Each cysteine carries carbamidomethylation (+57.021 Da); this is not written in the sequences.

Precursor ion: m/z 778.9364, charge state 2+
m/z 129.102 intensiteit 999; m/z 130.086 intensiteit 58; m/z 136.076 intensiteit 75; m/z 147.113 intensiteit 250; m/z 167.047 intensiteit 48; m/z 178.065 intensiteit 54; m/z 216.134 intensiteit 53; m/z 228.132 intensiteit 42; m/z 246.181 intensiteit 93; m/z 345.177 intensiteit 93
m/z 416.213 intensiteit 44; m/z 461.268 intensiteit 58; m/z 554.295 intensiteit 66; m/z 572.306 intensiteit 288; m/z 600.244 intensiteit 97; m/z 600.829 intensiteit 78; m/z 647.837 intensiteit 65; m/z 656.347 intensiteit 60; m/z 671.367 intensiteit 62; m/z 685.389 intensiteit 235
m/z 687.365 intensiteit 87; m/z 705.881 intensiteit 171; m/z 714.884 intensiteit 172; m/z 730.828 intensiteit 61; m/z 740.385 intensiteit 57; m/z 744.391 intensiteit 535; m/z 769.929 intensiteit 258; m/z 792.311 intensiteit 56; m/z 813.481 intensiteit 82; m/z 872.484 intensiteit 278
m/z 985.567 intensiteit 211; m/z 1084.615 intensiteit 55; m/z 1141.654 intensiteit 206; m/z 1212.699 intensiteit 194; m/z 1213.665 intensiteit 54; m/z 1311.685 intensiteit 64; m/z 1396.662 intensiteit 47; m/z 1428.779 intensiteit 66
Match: KSEAGVLKGPESQVK [0.99]
Monoisotopic mass: 1555.8570 Da
Mass error: +0.8 ppm
Cleavages seen: 11 of 14
Organism: Homo sapiens
Stretches of unproven order: G5-V6, P10-E11, S12-Q13
Marked peaks: 147.113 (y1) | 246.181 (y2) | 461.268 (y4) | 687.365 (y6) | 744.391 (y7) | 872.484 (y8) | 985.567 (y9) | 1141.654 (y11) | 1212.699 (y12) | 671.367 (y13(2+)) | 1428.779 (y14) | 714.884 (y14(2+)) | 216.134 (b2) | 345.177 (b3) | 416.213 (b4) | 572.306 (b6) | 685.389 (b7) | 813.481 (b8) | 1311.685 (b13) | 656.347 (b13(2+)) | 705.881 (b14(2+)) | 129.102 (y1-H2O) | 130.086 (y1-NH3) | 554.295 (b6-H2O) | 647.837 (b13-NH3(2+)) | 769.929 (precursor-H2O(2+)) | 228.132 (int QV)

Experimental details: Derived from Homo sapiens. Sample details: material: ejaculated spermatozoa. The protease used was trypsin. MS/MS fragmentation: HCD.